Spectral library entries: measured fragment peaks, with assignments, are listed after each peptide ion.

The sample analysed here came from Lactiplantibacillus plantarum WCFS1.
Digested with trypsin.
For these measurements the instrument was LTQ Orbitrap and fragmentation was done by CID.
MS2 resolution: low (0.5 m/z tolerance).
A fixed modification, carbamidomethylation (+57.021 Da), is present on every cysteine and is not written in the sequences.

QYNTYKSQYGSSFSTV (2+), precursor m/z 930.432
472.24,7
489.59,4
522.27,4 (y5-H2O+)
634.97,14
649.85,4
651.60,5
652.38,7
653.20,5
669.99,9 (b5+)
684.07,4 (y7+)
737.93,6
754.85,6
759.95,10
760.85,4
766.64,5
768.98,10
784.71,6 (y14++)
798.43,10 (b6+)
803.90,8
804.80,4
812.48,20
821.47,8
827.63,4
845.10,12
847.16,20 (y8+)
853.90,15
862.90,16
866.67,9 (y15++)
871.95,4
885.32,6 (b7+)
894.30,7
897.66,4
898.65,6
903.41,36
904.11,20
906.89,4
909.41,5
912.33,57
913.01,19
917.99,4
921.42,100 (precursor-H2O++)
922.82,4
945.21,4
995.48,8 (b8-H2O+)
996.52,7
1013.35,6 (b8+)
1044.53,4
1062.35,22 (y10+)
1117.16,4
1125.77,5
1141.42,5
1142.41,5
1159.50,7 (b9-NH3+)
1176.33,18 (b9+)
1190.62,24 (y11+)
1216.42,4 (b10-NH3+)
1258.44,4
1320.54,9 (b11+)
1407.32,7 (b12+)
1454.66,5 (y13+)
1537.64,6 (b13-NH3+)
1553.95,5
1554.63,11 (b13+)
1568.59,9 (y14+)
Reliability: 0.99

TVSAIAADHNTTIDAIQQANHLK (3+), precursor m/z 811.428
342.70,17
405.13,20
454.36,18 (b5-H2O+)
568.56,17
569.63,19
582.28,17 (y5+)
588.46,22
591.42,19
631.13,31
648.22,47 (b13++)
649.14,32
654.33,22
665.28,17
666.25,30
674.64,18
682.95,20
689.65,20
693.37,28 (y6-NH3+)
695.34,25
710.52,64 (y6+)
711.53,28 (y6+ M+1)
719.81,34
722.98,34
732.63,23
741.65,21 (b15++)
745.09,72 (y21+++)
750.42,30
751.86,19
758.94,18
764.05,35
771.33,21
774.20,33
776.39,24
777.47,17
786.18,23
793.41,55
794.39,66
796.83,25
799.92,21
802.10,29
838.37,17 (y7+)
852.35,41 (y15++)
852.99,30
859.44,17
868.95,17
877.95,24
897.22,18
909.63,41
921.91,19
927.38,20
941.31,44
945.73,73 (y17++)
966.47,19
980.97,71 (y18++)
981.59,100
998.30,19
1028.99,23
1038.27,60
1107.46,35
1116.88,78 (y21++)
1130.19,17
1132.77,17
1143.69,51 (b22++)
1182.56,18 (b12+)
Reliability: 0.99

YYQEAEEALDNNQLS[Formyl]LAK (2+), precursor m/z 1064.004
446.57,7
604.20,7
655.04,8 (b5+)
784.17,16 (b6+)
801.45,15 (y7+)
892.01,7 (y16-H2O++)
910.32,10
911.49,14
912.40,9
913.36,16 (b7+)
915.35,34 (y8+)
968.42,7
983.66,8
984.38,38 (b8+)
990.92,7
997.27,7
1007.27,6
1013.15,12
1030.40,100 (y9+)
1031.53,26 (y9+ M+1)
1037.35,7
1040.91,9
1045.69,12
1046.44,27
1047.62,7
1049.90,6
1050.86,7
1052.01,13
1053.14,7
1054.91,12 (precursor-H2O++)
1079.17,6 (b9-H2O+)
1097.26,53 (b9+)
1098.20,7 (b9+ M+1)
1142.92,10
1143.54,53 (y10+)
1144.48,6 (y10+ M+1)
1189.38,7
1190.67,7
1198.58,11
1199.44,6
1212.40,16 (b10+)
1214.63,56 (y11+)
1215.63,12 (y11+ M+1)
1306.57,19
1307.75,10
1325.58,7 (y12-H2O+)
1326.40,13 (b11+)
1343.42,36 (y12+)
1440.43,8 (b12+)
1454.66,7 (y13-H2O+)
1465.28,8
1472.48,26 (y13+)
1543.55,16 (y14+)
1626.55,6
1663.94,13
1672.72,7 (y15+)
1681.51,23 (b14+)
1682.52,7 (b14+ M+1)
1796.37,7
1863.95,6
1909.70,6 (b16+)
1964.50,7
1980.76,21 (b17+)
1981.64,7 (b17+ M+1)
Reliability: 0.85